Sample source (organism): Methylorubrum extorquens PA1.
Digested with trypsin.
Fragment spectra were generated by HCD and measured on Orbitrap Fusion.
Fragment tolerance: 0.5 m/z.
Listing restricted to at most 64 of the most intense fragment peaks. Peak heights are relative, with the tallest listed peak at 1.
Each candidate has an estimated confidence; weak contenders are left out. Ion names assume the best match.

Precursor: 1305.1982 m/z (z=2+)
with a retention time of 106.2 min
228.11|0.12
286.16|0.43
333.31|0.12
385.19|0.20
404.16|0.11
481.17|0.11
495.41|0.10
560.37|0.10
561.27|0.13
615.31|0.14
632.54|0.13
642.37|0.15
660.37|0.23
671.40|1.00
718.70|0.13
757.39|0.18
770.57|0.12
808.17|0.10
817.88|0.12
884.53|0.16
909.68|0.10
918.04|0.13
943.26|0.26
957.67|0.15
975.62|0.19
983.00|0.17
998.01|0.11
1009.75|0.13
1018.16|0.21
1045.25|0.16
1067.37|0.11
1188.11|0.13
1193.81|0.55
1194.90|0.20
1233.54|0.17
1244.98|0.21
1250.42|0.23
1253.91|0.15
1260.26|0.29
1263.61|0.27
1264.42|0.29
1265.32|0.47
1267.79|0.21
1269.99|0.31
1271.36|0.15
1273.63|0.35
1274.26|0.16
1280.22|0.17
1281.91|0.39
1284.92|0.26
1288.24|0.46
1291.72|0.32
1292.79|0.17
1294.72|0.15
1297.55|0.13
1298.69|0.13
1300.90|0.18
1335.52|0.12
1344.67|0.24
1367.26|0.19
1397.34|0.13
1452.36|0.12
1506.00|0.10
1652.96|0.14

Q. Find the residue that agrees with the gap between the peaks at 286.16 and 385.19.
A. Here the gap is 99.03, a match for valine (V) with its residue mass of 99.07.

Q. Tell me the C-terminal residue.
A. K, that is, lysine.

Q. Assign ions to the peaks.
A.
ion	m/z
y4	404.16
y7 +PGI	671.40
y8 +V	770.57
y9 +N	884.53
y12 +PVI	1193.81
y13 +V	1292.79
y16 +GGV	1506.00
y17 +M[Oxidation]	1652.96
y20++ +PTV	975.62
b3 +DGL	286.16
b4 +V	385.19
b6 +QF	660.37
b7 +P	757.39
b9 +TV	957.67
b6-H2O	642.37
y12 13C	1194.90

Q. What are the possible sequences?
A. DGLVQFPTVM[Oxidation]GGVVPVINVPGIEAGK [highly likely, 90%]

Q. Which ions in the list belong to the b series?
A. b3, b4, b6, b7 and b9.

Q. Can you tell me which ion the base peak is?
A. Assignment for m/z 671.40: y7, i.e. the last 7 residues (PGIEAGK), charge 1+.

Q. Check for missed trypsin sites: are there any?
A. Missed sites: 0.

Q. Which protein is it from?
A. Phosphate-binding protein PstS (Mchl_5180, B7KV03), residues 89 to 114.